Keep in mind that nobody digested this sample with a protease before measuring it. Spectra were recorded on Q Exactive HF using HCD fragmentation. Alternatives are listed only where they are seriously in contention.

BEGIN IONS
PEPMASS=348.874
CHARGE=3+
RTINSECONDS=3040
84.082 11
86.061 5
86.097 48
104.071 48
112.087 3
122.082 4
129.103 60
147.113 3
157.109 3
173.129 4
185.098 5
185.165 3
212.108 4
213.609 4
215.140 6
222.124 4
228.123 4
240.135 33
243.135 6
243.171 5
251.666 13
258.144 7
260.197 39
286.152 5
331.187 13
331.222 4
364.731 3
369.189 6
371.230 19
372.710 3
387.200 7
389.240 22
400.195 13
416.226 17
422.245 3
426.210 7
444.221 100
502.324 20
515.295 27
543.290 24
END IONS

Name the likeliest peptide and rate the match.
RETGVIEKL
Posterior probability: 0.99

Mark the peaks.
ion	m/z
Imm-K-NH3	84.082
Imm-L/I	86.097
Imm-R-NH3	112.087
b3-H2O 2+	185.098
b4-H2O 2+	213.609
internal-IE-CO	215.140
internal-EK-H2O	240.135
internal-IE	243.135
y2-NH3	243.171
y4 2+	251.666
internal-EK	258.144
y2	260.197
b2	286.152
b3-H2O	369.189
y3-H2O	371.230
b3	387.200
y3	389.240
a4	416.226
b4-H2O	426.210
b4	444.221
y4	502.324
a5	515.295
b5	543.290